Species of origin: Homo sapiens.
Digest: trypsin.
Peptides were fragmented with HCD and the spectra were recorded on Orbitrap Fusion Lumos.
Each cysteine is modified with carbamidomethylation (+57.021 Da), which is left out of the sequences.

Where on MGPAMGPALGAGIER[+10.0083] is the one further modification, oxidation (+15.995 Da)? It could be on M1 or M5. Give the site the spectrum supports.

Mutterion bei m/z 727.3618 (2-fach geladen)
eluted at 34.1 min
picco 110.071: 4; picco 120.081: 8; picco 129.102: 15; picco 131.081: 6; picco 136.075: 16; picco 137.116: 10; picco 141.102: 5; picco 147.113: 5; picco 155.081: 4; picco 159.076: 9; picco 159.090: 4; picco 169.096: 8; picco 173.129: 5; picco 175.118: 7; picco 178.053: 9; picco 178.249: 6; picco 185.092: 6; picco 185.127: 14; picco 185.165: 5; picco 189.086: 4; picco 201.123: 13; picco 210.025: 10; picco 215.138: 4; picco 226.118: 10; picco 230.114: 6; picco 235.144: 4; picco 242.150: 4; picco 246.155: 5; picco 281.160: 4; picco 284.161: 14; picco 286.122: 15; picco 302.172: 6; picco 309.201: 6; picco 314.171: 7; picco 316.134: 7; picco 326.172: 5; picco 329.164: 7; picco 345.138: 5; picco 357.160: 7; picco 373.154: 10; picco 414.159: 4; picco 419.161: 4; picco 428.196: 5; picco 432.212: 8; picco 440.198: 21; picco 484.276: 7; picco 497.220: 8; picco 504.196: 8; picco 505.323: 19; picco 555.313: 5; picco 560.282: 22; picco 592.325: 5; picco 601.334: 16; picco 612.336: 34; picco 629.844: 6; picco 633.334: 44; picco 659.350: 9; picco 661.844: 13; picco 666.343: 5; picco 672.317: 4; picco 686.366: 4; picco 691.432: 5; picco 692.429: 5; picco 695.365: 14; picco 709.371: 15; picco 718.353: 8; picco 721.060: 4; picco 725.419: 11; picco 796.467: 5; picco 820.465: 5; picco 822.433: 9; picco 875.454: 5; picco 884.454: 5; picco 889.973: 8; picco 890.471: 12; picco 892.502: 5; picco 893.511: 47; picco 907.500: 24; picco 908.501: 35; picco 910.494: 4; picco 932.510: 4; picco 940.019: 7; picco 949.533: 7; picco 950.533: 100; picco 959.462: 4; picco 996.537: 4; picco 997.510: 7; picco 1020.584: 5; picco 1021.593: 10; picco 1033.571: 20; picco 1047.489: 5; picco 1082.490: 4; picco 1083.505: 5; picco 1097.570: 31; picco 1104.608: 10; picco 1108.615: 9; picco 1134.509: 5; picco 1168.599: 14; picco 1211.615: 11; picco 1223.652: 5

The modification is placed on M5, which gives MGPAM[+15.9949]GPALGAGIER[+10.0083]. Agreement with b3 at 286.122, y13^2 at 633.334 and y11 at 1097.570 is found for M5 but not for M1.

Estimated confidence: 99%
Peak annotations: {"185.13": "y1", "226.12": "int GPA", "242.15": "int ALG", "286.12": "b3", "314.17": "y2", "316.13": "int PAM[+15.9949]", "329.16": "a4", "357.16": "b4", "373.15": "int GPAM[+15.9949]", "440.20": "b5-CH4SO", "484.28": "y4", "497.22": "b6-CH4SO", "504.20": "b5", "555.31": "y5", "601.33": "y13-CH4SO^2", "612.34": "y6", "629.84": "y14-CH4SO^2", "633.33": "y13^2", "661.84": "y14^2", "695.37": "precursor-CH4SO^2", "718.35": "precursor-H2O^2", "725.42": "y7", "893.51": "y9", "950.53": "y10", "1033.57": "y11-CH4SO", "1097.57": "y11", "1104.61": "y12-CH4SO", "1168.60": "y12"}